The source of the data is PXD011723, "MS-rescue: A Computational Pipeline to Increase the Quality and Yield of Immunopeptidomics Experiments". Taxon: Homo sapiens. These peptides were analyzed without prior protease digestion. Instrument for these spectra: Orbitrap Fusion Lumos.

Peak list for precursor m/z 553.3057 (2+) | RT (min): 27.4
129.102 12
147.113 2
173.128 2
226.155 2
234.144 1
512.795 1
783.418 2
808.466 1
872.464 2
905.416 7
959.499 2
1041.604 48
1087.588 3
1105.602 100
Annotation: 147.113 [y1 +K] | 234.144 [y2 +S] | 872.464 [b8] | 959.499 [b9 +S] | 129.102 [y1-H2O] | 783.418 [b7-H2O] | 808.466 [b8-CH4SO] | 1105.602 [p]
Suggested sequence: RILSPSM[Oxidation]ASK
Confidence: 0.60
Close rivals: something else (0.40)
Precursor neutral mass: 1104.597 Da